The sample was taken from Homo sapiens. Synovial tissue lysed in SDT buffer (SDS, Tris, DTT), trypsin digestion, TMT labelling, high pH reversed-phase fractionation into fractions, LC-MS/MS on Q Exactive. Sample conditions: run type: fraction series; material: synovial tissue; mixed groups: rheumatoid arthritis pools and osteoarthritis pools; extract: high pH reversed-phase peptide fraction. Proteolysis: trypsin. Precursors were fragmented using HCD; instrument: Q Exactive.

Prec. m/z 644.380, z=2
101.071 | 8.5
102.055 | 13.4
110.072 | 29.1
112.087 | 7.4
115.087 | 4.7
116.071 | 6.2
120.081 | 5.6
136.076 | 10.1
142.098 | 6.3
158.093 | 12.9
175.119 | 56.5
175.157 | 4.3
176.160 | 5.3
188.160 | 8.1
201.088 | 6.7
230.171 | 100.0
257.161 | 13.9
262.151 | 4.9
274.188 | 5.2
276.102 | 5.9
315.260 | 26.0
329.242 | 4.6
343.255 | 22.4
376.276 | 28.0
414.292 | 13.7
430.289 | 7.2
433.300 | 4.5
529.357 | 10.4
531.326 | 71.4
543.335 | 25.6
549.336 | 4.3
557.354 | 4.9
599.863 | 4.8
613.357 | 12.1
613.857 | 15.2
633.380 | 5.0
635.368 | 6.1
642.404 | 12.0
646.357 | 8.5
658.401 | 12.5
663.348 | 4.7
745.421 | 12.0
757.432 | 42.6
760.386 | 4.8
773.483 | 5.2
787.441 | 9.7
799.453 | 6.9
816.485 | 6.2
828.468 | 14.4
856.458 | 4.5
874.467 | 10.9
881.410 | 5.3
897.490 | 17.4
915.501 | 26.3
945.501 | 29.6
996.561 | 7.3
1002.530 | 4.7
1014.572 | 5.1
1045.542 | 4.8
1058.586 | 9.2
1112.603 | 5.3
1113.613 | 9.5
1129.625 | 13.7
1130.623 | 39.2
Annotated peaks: y(1) +R at 175.119 | y(2) +V at 274.188 | y(5) +ASV at 531.326 | y(6) +D at 646.357 | y(7) +V at 745.421 | y(8) +E at 874.467 | y(9) +A at 945.501 | b(1) +(+229.16)-I at 343.255 | b(2) +A at 414.292 | b(3) +E at 543.335 | b(4) +V at 642.404 | b(5) +D at 757.432 | b(6) +A at 828.468 | b(7) +S at 915.501 | b(8) +V at 1014.572 | y(1)-NH3 at 158.093 | y(2)-NH3 at 257.161 | y(8)-H2O at 856.458 | b(7)-H2O at 897.490 | b(8)-H2O at 996.561 | a(1) at 315.260 | prec-H2O²⁺ at 635.368 | internal AE at 201.088 | imm(E) at 102.055 | imm(R-NH3) at 112.087 | intact tag at 230.171
Possible sequences:
* (+229.16)-IAEVDASVVR (prob. 99%)
Calculated mass: 1286.7397 Da | Share of listed intensity explained: 63% | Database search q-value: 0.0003 | Source protein: Cytochrome b-c1 complex subunit 1, mitochondrial (UQCRC1, P31930) | Residues: 433-442 | Organism: Homo sapiens | Observed mass: 1286.745 Da